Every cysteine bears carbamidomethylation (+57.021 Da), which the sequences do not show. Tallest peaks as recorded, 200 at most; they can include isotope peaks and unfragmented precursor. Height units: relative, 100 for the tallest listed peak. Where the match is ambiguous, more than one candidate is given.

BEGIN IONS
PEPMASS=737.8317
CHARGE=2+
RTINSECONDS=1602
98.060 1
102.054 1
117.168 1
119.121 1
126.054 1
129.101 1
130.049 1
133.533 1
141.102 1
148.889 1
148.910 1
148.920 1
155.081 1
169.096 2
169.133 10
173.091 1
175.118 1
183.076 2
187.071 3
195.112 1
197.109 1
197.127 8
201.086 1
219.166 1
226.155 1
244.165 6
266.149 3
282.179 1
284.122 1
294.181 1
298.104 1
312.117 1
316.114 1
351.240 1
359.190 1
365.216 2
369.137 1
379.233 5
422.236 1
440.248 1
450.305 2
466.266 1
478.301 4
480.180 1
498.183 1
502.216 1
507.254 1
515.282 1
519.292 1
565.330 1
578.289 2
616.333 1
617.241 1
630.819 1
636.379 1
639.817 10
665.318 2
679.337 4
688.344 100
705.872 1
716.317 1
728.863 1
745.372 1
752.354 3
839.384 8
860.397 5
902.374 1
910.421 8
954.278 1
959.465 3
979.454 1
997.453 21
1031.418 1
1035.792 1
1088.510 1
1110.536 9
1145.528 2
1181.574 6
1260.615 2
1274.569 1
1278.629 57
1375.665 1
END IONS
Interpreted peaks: 244.165: y2 +PK | 359.190: y3 +D | 515.282: y5 +GV | 616.333: y6 +T | 745.372: y7 +E | 860.397: y8 +D | 959.465: y9 +V | 1088.510: y10 +E | 1145.528: y11 +G | 1274.569: y12 +E | 201.086: b2 +EA | 129.101: y1-H2O | 226.155: y2-H2O | 440.248: y4-H2O | 183.076: b2-H2O | 312.117: b3-H2O | 369.137: b4-H2O | 498.183: b5-H2O | 102.054: a1 | 173.091: a2
Proposed sequence: EAEGEVDETGVDPK - 90%
PTMs: none
Molecular formula: C60H95N15O28
Precursor mass error: +1.2 ppm
Matched intensity: 9%
Bonds covered: 10 of 13
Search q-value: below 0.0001
Protein: NAC domain-containing protein (TGME49_205558, A0A125YY47)
Species: Toxoplasma gondii
Precursor neutral mass: 1473.649 Da
Further peaks fit a co-eluting peptide: VPPALSASSSASASSR/2 at m/z 737.88, with 175.118: y1 | 197.127: b2 | 294.181: b3 | 365.216: b4 | 478.301: b5 | 507.254: y5 | 565.330: b6 | 578.289: y6 | 665.318: y7 | 752.354: y8 | 839.384: y9 | 910.421: y10 | 997.453: y11 | 1110.536: y12 | 1181.574: y13 | 1278.629: y14

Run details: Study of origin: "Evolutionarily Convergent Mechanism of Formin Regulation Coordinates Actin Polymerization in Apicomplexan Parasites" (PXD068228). The origin of the sample is Toxoplasma gondii ME49. Bead-bound proteins boiled in reducing buffer, partly separated on 12% Bis-Tris gel, Coomassie-stained, excised, reduced, alkylated, trypsin-digested in gel; 2 h C18 nanoLC on Orbitrap Eclipse, data-dependent HCD MS2. The sample: strain: ME49; extract: in-gel tryptic digest. Proteins were cut into peptides with trypsin. The data come from Orbitrap Eclipse.